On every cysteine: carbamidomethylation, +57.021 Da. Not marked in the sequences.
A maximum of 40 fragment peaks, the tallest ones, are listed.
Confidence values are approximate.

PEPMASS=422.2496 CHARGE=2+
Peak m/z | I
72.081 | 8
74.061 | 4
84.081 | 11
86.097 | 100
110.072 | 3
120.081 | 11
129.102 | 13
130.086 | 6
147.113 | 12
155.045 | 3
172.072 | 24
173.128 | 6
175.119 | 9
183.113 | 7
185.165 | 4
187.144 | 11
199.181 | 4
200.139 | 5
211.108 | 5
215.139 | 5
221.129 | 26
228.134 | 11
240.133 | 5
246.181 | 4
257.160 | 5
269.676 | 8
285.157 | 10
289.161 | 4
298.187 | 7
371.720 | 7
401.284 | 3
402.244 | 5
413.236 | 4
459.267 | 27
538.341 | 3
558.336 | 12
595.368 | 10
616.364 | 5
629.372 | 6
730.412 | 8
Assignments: 147.113 y1 +K, 246.181 y2 +V, 616.364 y5 +LQE, 730.412 y6 +N, 228.134 b2 +LN, 129.102 y1-H2O, 130.086 y1-NH3, 211.108 b2-NH3, 200.139 a2, 72.081 V immonium, 84.081 K-NH3 immonium, 86.097 L/I immonium
Plausible peptides: {"LNLQEVK": "95%"}
Molecular formula: C37H66N10O12; Calculated mass: 842.4862 Da; Error: -1.8 ppm; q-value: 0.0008; Measured neutral mass: 842.485 Da; Residues whose order the peaks leave open: L3-E5

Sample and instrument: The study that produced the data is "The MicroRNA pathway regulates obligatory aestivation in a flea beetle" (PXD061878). Sample: Psylliodes chrysocephalus. Sample conditions: material: whole body, adult females (pool of 4). Digestion enzyme: trypsin. Instrument: Q Exactive, HCD.